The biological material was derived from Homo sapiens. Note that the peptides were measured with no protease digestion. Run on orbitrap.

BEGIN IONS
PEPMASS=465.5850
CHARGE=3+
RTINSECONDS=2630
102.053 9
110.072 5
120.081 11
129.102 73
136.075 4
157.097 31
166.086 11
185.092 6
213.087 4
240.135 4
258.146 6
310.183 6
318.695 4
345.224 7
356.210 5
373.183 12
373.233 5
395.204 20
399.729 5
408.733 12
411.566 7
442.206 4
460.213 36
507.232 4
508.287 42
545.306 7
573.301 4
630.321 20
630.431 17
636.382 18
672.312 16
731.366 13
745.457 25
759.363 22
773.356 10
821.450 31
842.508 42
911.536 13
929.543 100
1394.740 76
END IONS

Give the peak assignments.
136.08 → imm. Y
240.14 → internal SIG-H2O
258.15 → internal SIG
310.18 → y5-NH3^2
318.70 → y5^2
373.18 → b3
395.20 → y3
442.21 → b4-H2O
460.21 → b4
508.29 → y4
545.31 → a5
573.30 → b5
630.32 → b6
636.38 → y5
731.37 → a7
759.36 → b7
1394.74 → precursor

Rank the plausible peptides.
{"RTDSIGEKLGRY": "confident, 99%"}

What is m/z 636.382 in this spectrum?
That peak, m/z 636.382, is y5: the last 5 residues (KLGRY), charge 1+.

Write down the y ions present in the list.
y3, y4 and y5.

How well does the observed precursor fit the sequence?
The error is +1.3 ppm, given a calculated m/z of 465.5844.

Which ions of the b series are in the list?
b3, b4, b5, b6 and b7.